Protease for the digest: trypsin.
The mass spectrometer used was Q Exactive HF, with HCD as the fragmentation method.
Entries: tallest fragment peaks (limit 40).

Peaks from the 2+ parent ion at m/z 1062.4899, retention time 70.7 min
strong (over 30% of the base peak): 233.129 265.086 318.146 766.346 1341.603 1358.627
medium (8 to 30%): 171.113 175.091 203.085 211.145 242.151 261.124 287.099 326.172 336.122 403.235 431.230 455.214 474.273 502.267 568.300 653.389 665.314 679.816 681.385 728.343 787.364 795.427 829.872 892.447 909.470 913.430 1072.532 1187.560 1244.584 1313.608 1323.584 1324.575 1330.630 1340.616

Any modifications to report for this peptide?
Modifications to report: none.

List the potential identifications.
LPLDELNNYDGNPYGLAMD [near certain, 98%]

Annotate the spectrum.
265.086 (y2), 336.122 (y3), 766.346 (y7), 211.145 (b2), 568.300 (b5), 681.385 (b6), 795.427 (b7), 909.470 (b8), 1072.532 (b9), 1187.560 (b10), 1244.584 (b11), 1358.627 (b12), 892.447 (b8-NH3), 1340.616 (b12-H2O), 1341.603 (b12-NH3), 653.389 (a6), 1330.630 (a12), 171.113 (GL internal), 175.091 (AM-CO internal), 203.085 (AM internal), 233.129 (PY-CO internal), 242.151 (GLA internal), 261.124 (PY internal), 287.099 (DGN internal), 318.146 (PYG internal), 326.172 (PLD internal), 431.230 (PYGL internal), 455.214 (PLDE internal), 502.267 (PYGLA internal)

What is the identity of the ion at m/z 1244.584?
Assignment for m/z 1244.584: b11, i.e. the first 11 residues (LPLDELNNYDG), charge 1+.

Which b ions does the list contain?
b2, b5, b6, b7, b8, b9, b10, b11 and b12.

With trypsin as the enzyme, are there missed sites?
None.